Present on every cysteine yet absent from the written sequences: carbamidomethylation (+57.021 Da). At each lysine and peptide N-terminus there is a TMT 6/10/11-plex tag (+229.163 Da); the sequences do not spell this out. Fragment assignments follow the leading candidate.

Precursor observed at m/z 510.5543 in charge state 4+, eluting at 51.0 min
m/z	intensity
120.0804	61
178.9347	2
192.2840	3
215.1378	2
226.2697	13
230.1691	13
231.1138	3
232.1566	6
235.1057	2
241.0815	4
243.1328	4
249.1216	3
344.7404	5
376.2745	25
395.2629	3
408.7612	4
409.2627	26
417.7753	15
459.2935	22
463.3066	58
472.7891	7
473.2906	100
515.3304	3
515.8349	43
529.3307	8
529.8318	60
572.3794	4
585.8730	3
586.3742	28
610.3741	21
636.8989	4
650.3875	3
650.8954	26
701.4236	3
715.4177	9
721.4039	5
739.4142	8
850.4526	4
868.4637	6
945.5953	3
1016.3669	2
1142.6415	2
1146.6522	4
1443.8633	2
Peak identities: y1+ +K at 376.2745; y2+ +S at 463.3066; y2++ at 232.1566; y3+ +F at 610.3741; y4+ +E at 739.4142; y5+ +E at 868.4637; b2++ +TK at 344.7404; b3++ +E at 409.2627; b4++ +Q at 473.2906; b5++ +I at 529.8318; b6++ +L at 586.3742; b7++ +E at 650.8954; b8++ +E at 715.4177; y4-H2O+ at 721.4039; y5-H2O+ at 850.4526; int. LE-CO at 215.1378; int. FS at 235.1057; int. LE at 243.1328; imm F at 120.0804; whole tag at 230.1691
Suggested sequence: TKEQILEEFSK [confident]
Mods: only the fixed ones | Monoisotopic mass: 2038.1919 Da | Precursor mass error: -1.9 ppm | Intensity explained: 75% | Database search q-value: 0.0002 | Protein match: Heterogeneous nuclear ribonucleoprotein Q (SYNCRIP, O60506) | Location: 255-265

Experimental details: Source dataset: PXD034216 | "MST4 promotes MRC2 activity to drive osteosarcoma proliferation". Source organism: Homo sapiens. Recorded for this sample: strain: SaOS-2; material: osteosarcoma cells; tmt mix: MST4 overexpression and empty vector control, three replicates each. Proteolysis: trypsin. Instrument = Orbitrap Fusion; fragmentation = HCD.